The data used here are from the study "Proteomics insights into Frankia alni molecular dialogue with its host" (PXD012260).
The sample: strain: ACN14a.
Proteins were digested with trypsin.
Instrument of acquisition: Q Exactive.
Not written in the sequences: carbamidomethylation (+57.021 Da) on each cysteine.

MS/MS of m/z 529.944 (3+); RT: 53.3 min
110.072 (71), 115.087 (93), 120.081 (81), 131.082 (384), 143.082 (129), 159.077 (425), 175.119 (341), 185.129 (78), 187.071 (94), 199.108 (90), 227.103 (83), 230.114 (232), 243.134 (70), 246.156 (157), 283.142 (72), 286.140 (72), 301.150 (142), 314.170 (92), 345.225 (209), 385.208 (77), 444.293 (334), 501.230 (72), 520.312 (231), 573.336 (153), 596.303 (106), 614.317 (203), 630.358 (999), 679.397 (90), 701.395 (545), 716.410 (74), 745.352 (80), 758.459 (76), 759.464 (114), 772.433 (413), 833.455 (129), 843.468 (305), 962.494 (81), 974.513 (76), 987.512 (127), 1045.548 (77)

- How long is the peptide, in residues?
  Length: 17 residues.

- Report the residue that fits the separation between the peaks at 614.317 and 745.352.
  They sit 131.035 apart, and that matches methionine (M) (residue mass 131.040).

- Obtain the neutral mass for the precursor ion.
  1586.810 Da, found by subtracting 1.00728 from the m/z and multiplying the difference by 3.

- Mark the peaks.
  115.087 [int(AA-CO)], 131.082 [a2+], 143.082 [int(AA)], 159.077 [b2+], 175.119 [y1+], 185.129 [int(AI)], 187.071 [int(GE)], 230.114 [b3+], 243.134 [int(IE)], 246.156 [y2+], 283.142 [b4-H2O+], 286.140 [int(GEV)], 301.150 [b4+], 314.170 [int(AIE)], 345.225 [y3+], 385.208 [int(AAIE)], 444.293 [y4+], 573.336 [y5+], 596.303 [b7-H2O+], 614.317 [b7+], 630.358 [y6+], 701.395 [y7+], 745.352 [b8+], 772.433 [y8+], 843.468 [y9+], 974.513 [y10+], 1045.548 [y11+]

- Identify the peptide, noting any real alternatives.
  - SAAAIEAMAAAGEVVAR (0.99)

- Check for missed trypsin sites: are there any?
  Missed cleavages: none.